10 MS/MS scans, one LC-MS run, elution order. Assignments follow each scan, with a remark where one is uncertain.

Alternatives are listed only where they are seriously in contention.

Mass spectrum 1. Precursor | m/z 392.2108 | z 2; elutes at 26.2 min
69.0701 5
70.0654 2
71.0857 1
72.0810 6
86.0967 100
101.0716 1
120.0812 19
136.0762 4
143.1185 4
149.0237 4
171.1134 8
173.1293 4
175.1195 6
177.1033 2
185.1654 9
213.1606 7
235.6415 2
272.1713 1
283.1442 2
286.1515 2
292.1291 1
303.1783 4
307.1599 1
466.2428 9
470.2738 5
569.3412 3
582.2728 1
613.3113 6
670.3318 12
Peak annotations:
y1 +R	175.1195
y5	613.3113
y5^2	307.1599
y6 +G	670.3318
b2 +LG	171.1134
a2	143.1185
int(GYA)	292.1291
L/I immonium	86.0967
F immonium	120.0812
Y immonium	136.0762
Candidate: LGYAGFR (fairly confident)
Mods: none; Theoretical neutral mass: 782.4075 Da; Precursor mass error: -0.6 ppm; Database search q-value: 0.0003

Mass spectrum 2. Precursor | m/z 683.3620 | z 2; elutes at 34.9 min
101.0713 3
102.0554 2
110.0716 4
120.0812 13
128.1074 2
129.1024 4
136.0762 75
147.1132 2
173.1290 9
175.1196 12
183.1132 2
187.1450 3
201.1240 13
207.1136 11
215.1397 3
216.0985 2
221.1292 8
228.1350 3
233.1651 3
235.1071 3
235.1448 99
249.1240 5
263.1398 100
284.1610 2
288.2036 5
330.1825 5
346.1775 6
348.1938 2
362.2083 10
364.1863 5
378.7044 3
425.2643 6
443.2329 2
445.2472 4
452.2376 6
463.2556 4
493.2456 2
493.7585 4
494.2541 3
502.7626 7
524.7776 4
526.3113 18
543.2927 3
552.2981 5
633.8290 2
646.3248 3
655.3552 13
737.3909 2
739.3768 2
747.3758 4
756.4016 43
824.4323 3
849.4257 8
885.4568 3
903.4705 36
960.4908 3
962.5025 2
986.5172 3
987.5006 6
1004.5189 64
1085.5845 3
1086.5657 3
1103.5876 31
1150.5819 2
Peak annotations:
y1 +R	175.1196
y2 +I	288.2036
y3 +H	425.2643
y4 +T	526.3113
y5 +E	655.3552
y6 +T	756.4016
y6^2	378.7044
y7 +F	903.4705
y7^2	452.2376
y8 +T	1004.5189
y8^2	502.7626
y9 +V	1103.5876
y9^2	552.2981
y10^2 +Y	633.8290
b2 +VY	263.1398
b3 +V	362.2083
b4 +T	463.2556
y6-17	739.3768
y7-18	885.4568
y7-18^2	443.2329
y8-18	986.5172
y8-17	987.5006
y8-18^2	493.7585
y8-17^2	494.2541
y9-18	1085.5845
y9-17	1086.5657
y9-18^2	543.2927
b4-18	445.2472
a2	235.1448
int(VT-28)	173.1290
int(VT-18)	183.1132
int(VT)	201.1240
int(TF-28)	221.1292
int(TF)	249.1240
int(VTF-18)	330.1825
int(YVT-18)	346.1775
int(VTF)	348.1938
int(YVT)	364.1863
E immonium	102.0554
H immonium	110.0716
F immonium	120.0812
Y immonium	136.0762
Candidate: VYVTFTETHIR (confident)
Mods: none; Theoretical neutral mass: 1364.7089 Da; Precursor mass error: +0.4 ppm; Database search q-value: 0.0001

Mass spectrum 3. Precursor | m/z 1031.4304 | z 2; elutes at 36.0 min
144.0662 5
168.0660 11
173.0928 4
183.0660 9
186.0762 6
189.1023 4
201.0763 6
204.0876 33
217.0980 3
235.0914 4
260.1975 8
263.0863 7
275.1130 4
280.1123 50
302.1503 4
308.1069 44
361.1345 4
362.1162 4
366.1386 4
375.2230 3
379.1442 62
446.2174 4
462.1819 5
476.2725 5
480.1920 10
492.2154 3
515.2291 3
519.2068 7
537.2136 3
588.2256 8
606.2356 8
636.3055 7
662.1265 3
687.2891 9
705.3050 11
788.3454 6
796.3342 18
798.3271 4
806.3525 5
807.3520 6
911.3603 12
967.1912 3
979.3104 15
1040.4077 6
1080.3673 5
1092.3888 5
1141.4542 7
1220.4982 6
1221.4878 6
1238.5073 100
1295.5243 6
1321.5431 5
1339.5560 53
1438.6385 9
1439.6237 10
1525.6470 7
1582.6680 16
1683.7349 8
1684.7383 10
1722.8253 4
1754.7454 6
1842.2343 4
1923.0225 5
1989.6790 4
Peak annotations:
y2 +LK	260.1975
y3 +D	375.2230
y4 +T	476.2725
y5 +C(+57.02)	636.3055
y6 +C(+57.02)	796.3342
y7 +D	911.3603
y8 +E	1040.4077
y9 +T	1141.4542
y10 +P	1238.5073
y11 +T	1339.5560
y13 +SV	1525.6470
y14 +G	1582.6680
y15 +T	1683.7349
y16 +A	1754.7454
b2 +C(+57.02)F	308.1069
b3 +A	379.1442
b4 +T	480.1920
b5 +G	537.2136
y10-18	1220.4982
y10-17	1221.4878
y11-18	1321.5431
b3-18	361.1345
b4-18	462.1819
b5-18	519.2068
b6-18	606.2356
b7-18	705.3050
b8-18	806.3525
a2	280.1123
int(AT)	173.0928
y15 M+1	1684.7383
Candidate: C(+57.02)FATGSVTPTEDC(+57.02)C(+57.02)TDLK (confident)
Mods: carbamidomethylation on C1, carbamidomethylation on C13 and carbamidomethylation on C14; Theoretical neutral mass: 2060.8489 Da; Precursor mass error: -1.3 ppm; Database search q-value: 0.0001

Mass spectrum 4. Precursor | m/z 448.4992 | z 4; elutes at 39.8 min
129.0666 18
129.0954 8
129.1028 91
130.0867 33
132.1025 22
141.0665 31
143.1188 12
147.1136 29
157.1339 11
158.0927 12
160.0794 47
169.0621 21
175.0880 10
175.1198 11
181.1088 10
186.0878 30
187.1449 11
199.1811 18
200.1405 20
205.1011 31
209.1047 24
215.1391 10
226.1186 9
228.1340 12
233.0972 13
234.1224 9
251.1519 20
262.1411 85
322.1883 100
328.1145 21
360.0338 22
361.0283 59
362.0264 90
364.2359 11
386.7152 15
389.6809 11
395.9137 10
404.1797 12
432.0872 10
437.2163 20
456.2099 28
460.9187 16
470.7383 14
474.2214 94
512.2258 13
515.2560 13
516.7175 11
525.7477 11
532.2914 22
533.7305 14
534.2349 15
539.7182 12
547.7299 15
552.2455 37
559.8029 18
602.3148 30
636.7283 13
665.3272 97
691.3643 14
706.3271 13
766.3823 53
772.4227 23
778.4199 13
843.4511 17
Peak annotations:
y1 +K	147.1136
y2 +D	262.1411
y4 +PD	474.2214
y5 +K	602.3148
y7 +GI	772.4227
y7^2	386.7152
b2 +AN	186.0878
y1-18	129.1028
y1-17	130.0867
y4-18	456.2099
y9-17^2	470.7383
b2-17	169.0621
b5-17	532.2914
a2	158.0927
int(LHA)	322.1883
int(PDD)	328.1145
int(LLH)	364.2359
Candidate: ANLLHALTNAGIKPDDK (fairly confident)
Mods: none; Theoretical neutral mass: 1789.9686 Da; Precursor mass error: -0.5 ppm; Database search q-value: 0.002

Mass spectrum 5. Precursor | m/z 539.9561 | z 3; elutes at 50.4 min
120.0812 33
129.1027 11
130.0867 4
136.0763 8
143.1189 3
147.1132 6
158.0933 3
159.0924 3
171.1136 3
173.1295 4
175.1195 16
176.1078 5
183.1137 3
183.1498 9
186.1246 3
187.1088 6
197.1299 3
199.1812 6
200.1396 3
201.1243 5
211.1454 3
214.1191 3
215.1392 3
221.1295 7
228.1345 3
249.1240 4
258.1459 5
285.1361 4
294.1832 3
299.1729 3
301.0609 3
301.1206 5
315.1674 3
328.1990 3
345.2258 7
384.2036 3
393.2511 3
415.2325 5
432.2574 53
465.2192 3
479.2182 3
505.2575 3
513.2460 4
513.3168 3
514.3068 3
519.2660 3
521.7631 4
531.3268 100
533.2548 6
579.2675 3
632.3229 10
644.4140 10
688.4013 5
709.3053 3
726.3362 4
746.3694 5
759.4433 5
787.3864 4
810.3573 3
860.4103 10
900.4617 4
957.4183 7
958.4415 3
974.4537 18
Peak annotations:
y1 +R	175.1195
y3 +GL	345.2258
y4 +S	432.2574
y5 +V	531.3268
y6 +I	644.4140
b2 +FT	249.1240
b4 +FH	533.2548
b5 +V	632.3229
b6 +N	746.3694
b7 +N	860.4103
b8 +N	974.4537
y1-17	158.0933
y3-17	328.1990
y4-17	415.2325
y5-18	513.3168
y5-17	514.3068
b8-17	957.4183
b8-17^2	479.2182
a2	221.1295
a4	505.2575
int(GL-28)	143.1189
int(GL)	171.1136
int(VN-28)	186.1246
int(VS)	187.1088
int(NI-28)	200.1396
int(VN)	214.1191
int(NI)	228.1345
int(SGL)	258.1459
int(FH)	285.1361
int(FHV)	384.2036
F immonium	120.0812
Candidate: FTFHVNNNIVSGLR (confident)
Mods: none; Theoretical neutral mass: 1616.8423 Da; Precursor mass error: +2.6 ppm; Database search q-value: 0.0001

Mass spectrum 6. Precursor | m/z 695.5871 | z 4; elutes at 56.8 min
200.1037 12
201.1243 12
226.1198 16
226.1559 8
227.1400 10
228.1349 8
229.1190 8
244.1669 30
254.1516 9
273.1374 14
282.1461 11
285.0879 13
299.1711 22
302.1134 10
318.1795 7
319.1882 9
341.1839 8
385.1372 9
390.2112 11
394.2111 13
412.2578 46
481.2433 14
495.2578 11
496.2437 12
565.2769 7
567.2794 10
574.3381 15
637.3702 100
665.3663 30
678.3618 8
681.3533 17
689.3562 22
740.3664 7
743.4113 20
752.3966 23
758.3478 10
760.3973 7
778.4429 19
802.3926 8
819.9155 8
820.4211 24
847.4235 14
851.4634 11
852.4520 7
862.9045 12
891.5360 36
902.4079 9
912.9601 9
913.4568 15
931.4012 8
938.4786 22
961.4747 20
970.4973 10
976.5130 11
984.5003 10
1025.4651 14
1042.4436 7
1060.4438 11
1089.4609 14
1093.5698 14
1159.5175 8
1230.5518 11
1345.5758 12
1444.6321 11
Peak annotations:
y2 +PK	244.1669
y4 +PA	412.2578
y6 +PQ	637.3702
y6^2	319.1882
y7 +D	752.3966
y8 +W	938.4786
b2 +QA	200.1037
b3 +V	299.1711
y2-18	226.1559
y2-17	227.1400
b3-17	282.1461
b5-18	495.2578
b5-17	496.2437
b6-17	567.2794
b7-18	665.3663
b18-18^2	862.9045
int(IGG)	228.1349
int(PQPA)	394.2111
Candidate: QAVVDAVESGHIGGYSGDVWDPQPAPK (fairly confident)
Mods: none; Theoretical neutral mass: 2778.3249 Da; Precursor mass error: -2.0 ppm; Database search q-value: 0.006

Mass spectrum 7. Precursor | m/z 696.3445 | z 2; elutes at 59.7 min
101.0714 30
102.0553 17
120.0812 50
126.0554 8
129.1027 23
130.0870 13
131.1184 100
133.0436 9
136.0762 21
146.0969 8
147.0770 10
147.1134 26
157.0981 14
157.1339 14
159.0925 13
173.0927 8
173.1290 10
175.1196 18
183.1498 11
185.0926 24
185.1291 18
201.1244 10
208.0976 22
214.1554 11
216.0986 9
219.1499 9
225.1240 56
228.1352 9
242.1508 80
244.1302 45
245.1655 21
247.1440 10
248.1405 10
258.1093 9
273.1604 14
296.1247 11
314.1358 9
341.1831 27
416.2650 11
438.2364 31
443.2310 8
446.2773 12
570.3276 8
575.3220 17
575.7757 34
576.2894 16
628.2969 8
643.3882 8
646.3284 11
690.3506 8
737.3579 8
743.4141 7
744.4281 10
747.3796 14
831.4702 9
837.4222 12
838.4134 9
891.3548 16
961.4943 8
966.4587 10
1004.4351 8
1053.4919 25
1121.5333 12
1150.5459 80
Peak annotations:
y1 +K	147.1134
y3 +WI	446.2773
y4 +E	575.3220
y5 +D	690.3506
y6 +F	837.4222
y7 +E	966.4587
y8 +S	1053.4919
y9 +P	1150.5459
y9^2	575.7757
b2 +LQ	242.1508
y1-18	129.1027
y1-17	130.0870
b2-17	225.1240
a2	214.1554
int(PSE-18)	296.1247
int(PSE)	314.1358
Q immonium	101.0714
E immonium	102.0553
F immonium	120.0812
W immonium	159.0925
Candidate: LQPSEFDEWIK (confident)
Mods: none; Theoretical neutral mass: 1390.6769 Da; Precursor mass error: -1.7 ppm; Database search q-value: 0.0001

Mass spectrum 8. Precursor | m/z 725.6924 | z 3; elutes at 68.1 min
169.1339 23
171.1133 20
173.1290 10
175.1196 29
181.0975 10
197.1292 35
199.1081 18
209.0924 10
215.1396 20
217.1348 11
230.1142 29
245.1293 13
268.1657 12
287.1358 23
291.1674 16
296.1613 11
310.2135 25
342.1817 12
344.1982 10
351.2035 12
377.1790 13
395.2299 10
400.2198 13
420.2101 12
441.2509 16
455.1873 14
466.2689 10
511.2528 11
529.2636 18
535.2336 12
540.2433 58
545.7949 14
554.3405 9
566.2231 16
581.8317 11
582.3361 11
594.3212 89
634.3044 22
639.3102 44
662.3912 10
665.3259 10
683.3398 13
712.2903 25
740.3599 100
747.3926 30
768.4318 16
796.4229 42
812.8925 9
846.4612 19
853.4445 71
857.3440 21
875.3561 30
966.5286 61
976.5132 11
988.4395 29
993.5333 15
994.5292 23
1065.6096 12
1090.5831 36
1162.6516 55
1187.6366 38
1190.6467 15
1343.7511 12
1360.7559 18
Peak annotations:
y3 +SGK	291.1674
y4 +E	420.2101
y5 +D	535.2336
y6 +V	634.3044
y7 +I	747.3926
y8 +V	846.4612
y9 +F	993.5333
y10 +P	1090.5831
y10^2	545.7949
y11 +P	1187.6366
y11^2	594.3212
y14^2 +QYL	796.4229
b7	712.2903
b8 +Y	875.3561
b9 +L	988.4395
b2-18	209.0924
b6-18	566.2231
b8-18	857.3440
a2	199.1081
int(PPF)	342.1817
int(PFV)	344.1982
int(PPFV)	441.2509
int(PGAND)	455.1873
Candidate: EPGANDQYLPPFVIVDESGK (confident)
Mods: none; Theoretical neutral mass: 2174.0532 Da; Precursor mass error: +1.0 ppm; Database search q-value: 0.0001

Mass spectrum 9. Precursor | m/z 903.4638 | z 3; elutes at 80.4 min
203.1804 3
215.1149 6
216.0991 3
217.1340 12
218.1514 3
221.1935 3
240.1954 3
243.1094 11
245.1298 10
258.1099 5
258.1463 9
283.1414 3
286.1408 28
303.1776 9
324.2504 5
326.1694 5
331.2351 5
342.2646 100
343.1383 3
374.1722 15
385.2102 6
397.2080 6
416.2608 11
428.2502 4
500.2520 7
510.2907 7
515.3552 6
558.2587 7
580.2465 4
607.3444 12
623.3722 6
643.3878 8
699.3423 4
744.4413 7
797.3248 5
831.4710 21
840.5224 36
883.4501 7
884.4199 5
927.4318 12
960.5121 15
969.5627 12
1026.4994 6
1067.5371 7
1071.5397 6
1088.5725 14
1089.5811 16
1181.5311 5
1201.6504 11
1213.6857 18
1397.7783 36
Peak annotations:
y2 +AK	218.1514
y3 +I	331.2351
y5 +AI	515.3552
y8 +PLD	840.5224
y9 +E	969.5627
y11 +PF	1213.6857
y11^2	607.3444
y13 +PS	1397.7783
b3 +DGL	286.1408
b4 +V	385.2102
b12-17	1181.5311
a3	258.1463
int(PLD)	326.1694
int(PFE)	374.1722
int(PLDA)	397.2080
int(PLDAI)	510.2907
int(PSPFE)	558.2587
int(PFEPLD)	699.3423
Candidate: DGLVANQNSANNLPSPFEPLDAIIAK (fairly confident)
Mods: none; Theoretical neutral mass: 2707.3817 Da; Precursor mass error: -4.5 ppm; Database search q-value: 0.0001

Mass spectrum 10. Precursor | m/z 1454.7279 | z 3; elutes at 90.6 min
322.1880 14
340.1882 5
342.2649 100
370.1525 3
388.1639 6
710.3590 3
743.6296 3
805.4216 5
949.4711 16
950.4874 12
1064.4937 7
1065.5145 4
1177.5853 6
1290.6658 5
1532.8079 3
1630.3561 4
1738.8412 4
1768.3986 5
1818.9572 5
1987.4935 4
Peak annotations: none
Candidate: none found

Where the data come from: Sample details: organism: Arabidopsis thaliana; strain: Columbia; material: submerged culture medium; genotype: wild type; medium: B5 liquid medium with 1% sucrose; extract: Lys-C/trypsin digest. The proteins underwent trypsin digestion. Spectra were recorded on Q Exactive using HCD fragmentation.